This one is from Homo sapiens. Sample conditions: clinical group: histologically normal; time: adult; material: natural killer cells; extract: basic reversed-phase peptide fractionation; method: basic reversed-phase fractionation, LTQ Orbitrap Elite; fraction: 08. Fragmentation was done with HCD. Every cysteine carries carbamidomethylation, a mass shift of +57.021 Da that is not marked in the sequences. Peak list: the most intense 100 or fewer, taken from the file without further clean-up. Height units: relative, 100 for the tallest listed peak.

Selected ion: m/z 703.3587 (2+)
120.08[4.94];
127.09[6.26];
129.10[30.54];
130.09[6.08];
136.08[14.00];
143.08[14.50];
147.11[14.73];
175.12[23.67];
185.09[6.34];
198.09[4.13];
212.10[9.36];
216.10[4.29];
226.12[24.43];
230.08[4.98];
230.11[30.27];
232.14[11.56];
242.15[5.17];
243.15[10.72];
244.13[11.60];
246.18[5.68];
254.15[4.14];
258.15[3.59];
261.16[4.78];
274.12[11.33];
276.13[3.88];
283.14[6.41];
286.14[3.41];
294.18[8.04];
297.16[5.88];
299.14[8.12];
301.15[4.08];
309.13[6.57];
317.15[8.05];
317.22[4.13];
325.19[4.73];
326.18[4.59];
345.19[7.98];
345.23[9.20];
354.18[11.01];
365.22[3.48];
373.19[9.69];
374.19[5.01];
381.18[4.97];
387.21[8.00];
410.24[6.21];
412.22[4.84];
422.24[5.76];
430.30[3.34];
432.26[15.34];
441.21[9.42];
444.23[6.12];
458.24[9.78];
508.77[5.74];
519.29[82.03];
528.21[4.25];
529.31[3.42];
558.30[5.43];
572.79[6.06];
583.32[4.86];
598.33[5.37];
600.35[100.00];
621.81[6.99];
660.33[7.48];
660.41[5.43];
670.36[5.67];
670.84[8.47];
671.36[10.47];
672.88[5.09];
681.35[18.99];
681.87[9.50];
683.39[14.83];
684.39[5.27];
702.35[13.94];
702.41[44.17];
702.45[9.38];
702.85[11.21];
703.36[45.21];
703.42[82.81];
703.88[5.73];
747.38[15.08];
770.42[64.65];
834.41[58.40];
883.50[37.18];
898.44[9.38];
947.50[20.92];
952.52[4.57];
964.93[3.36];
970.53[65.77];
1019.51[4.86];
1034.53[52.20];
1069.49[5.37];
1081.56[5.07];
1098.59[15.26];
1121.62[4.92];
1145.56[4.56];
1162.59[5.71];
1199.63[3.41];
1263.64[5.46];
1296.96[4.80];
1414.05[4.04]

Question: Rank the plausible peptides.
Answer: AATQSLSM(+15.99)PASLGR
Estimated probability: 0.99
Alternative assignments: none in contention

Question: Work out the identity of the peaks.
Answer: y6 at 600.35, y10-CH4SO at 970.53, y8-CH4SO at 770.42, y8 at 834.41, y10 at 1034.53, precursor 2+ at 703.36, y9-CH4SO at 883.50, b3-H2O at 226.12, y1 at 175.12, y9 at 947.50, y4 at 432.26, y11-CH4SO at 1098.59, y7 at 747.38, y7-CH4SO at 683.39, b2 at 143.08, b3 at 244.13, y2 at 232.14, b4-H2O at 354.18, precursor-CH4SO 2+ at 671.36, b5-H2O at 441.21, y3 at 345.23, int TQS-H2O at 299.14, int TQS at 317.15, int ATQ-H2O at 283.14, y11-H2O 2+ at 572.79, y10-H2O 2+ at 508.77, y11 at 1162.59, y12 at 1263.64, y7-CH4SO iso1 at 684.39, y6-NH3 at 583.32, y11-NH3 at 1145.56, int ATQ at 301.15, int SLG at 258.15, y12-CH4SO at 1199.63

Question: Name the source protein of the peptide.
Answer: Matrin-3 (MATR3, P43243), residues 31 to 44.

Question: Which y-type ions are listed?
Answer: y1, y2, y3, y4, y6, y7, y8, y9, y10, y11 and y12.

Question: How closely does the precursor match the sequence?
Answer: Since the calculated m/z is 703.3588, the error works out to -0.2 ppm.